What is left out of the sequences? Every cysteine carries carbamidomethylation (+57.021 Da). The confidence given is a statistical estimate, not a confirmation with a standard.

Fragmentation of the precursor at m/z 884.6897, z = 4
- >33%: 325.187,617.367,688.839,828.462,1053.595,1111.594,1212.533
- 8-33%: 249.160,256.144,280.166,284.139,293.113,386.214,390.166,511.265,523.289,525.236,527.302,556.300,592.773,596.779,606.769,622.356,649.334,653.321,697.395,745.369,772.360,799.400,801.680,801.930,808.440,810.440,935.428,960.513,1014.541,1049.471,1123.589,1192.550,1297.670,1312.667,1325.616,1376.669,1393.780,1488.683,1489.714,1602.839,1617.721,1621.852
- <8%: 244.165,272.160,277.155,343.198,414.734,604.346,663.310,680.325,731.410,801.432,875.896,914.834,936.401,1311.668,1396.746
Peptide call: YIETHQYNYIYEPSLPQVWPWPNPPYIK
Assignment confidence: confident
Modified residues: none | Theoretical neutral mass: 3534.7289 Da | Precursor mass error: +0.2 ppm | Intensity explained: 62% | Bond coverage: 16 of 27 | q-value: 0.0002 | Source protein: Malic enzyme (PSYICH_LOCUS2611, A0A9P0CCI7) | Position in protein: 575-602 | Species: Psylliodes chrysocephalus | Neutral mass: 3534.730 Da | Order taken from the database: Y1-I2, E3-Q6, P13-L15, P16-Q17, P24-K28
Fragment assignments: 1111.594 [y(9)], 828.462 [y(7)], 617.367 [y(5)], 1212.533 [b(9)], 325.187 [internal PQV], 1325.616 [b(10)], 1049.471 [b(8)], 284.139 [internal WP], 1297.670 [y(10)], 606.769 [b(9)++], 1617.721 [b(12)], 622.356 [internal PSLPQV], 511.265 [internal PQVW], 293.113 [internal YE], 1014.541 [y(8)], 256.144 [internal WP-CO], 249.160 [a(2)], 1621.852 [y(13)], 523.289 [internal PSLPQ], 649.334 [y(10)++], 556.300 [y(9)++], 1488.683 [b(11)], 525.236 [b(8)++], 935.428 [b(7)], 772.360 [b(6)], 390.166 [internal YEP], 277.155 [b(2)], 414.734 [y(7)++], 1396.746 [y(11)], 663.310 [b(10)++], 731.410 [y(6)]

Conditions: Organism: Psylliodes chrysocephalus. Sample conditions: material: whole body, adult females (pool of 4). Enzymatic digestion was performed using trypsin. MS/MS on Q Exactive, fragmentation by HCD.